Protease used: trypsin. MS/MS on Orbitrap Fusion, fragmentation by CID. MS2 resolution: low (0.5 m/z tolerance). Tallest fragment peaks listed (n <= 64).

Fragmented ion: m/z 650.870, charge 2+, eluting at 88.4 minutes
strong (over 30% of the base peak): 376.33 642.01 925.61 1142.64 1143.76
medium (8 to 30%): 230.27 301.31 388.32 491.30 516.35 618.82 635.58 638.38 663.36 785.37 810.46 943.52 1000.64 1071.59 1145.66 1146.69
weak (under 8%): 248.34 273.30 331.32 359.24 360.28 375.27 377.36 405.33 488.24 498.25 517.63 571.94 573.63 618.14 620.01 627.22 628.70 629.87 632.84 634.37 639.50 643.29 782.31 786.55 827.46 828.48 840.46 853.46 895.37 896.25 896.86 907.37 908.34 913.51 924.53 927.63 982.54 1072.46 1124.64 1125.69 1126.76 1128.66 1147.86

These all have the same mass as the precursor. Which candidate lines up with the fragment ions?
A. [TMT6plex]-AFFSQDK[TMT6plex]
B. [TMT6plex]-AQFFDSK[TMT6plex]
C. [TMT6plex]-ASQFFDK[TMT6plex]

C: [TMT6plex]-ASQFFDK[TMT6plex]. Matches (b and y ions) = 7 for A, 4 for B and 12 for C.

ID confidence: high
Explained peaks:
925.61 → b6
376.33 → y1
642.01 → prec-H2O^2+
1000.64 → y6
785.37 → y4
516.35 → b3
638.38 → y3
301.31 → b1
663.36 → b4
491.30 → y2
388.32 → b2
810.46 → b5
913.51 → y5
273.30 → a1
488.24 → a3
377.36 → y1 iso1
639.50 → y3 iso1
498.25 → b3-H2O
359.24 → y1-NH3
786.55 → y4 iso1